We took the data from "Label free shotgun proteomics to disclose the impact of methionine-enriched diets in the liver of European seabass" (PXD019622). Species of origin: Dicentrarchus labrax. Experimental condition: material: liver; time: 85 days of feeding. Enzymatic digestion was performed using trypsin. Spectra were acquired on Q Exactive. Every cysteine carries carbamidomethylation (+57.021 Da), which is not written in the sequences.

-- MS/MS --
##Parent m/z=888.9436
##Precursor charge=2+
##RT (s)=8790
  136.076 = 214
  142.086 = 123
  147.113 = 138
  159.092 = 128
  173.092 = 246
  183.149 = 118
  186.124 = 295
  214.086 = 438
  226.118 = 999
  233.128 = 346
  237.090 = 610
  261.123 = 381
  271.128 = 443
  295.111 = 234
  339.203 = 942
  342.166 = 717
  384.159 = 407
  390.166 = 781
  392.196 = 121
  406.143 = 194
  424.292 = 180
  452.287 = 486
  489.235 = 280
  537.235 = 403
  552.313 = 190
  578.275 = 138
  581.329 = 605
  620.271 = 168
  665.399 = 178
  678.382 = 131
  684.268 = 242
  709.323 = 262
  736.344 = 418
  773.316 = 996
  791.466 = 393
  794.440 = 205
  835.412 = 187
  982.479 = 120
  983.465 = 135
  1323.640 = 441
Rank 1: NVPQLLEPIPYEFM[+15.9949]A
Certainty: very likely
PTMs: oxidation on M14
Calculated mass: 1775.8804 Da
Precursor error: -4.4 ppm
Explained intensity: 51%
Bonds covered: 6 of 14
Source protein: Large ribosomal subunit protein eL21 (rpl21, A0A8C4DNT6)
Location: 146-160
Precursor neutral mass: 1775.873 Da
Stretches of unproven order: N1-L5, P8-I9, P10-E12, M14-A15
Peak identities: 136.076 = immonium Y, 173.092 = y2-CH4SO, 186.124 = a2, 237.090 = y2, 339.203 = internal PQL, 384.159 = y3, 390.166 = internal PYE, 452.287 = internal PQLL, 537.235 = internal PYEF, 552.313 = b5, 581.329 = internal PQLLE, 665.399 = b6, 678.382 = internal PQLLEP, 684.268 = internal PYEFM[+15.9949], 709.323 = y6-CH4SO, 773.316 = y6, 794.440 = b7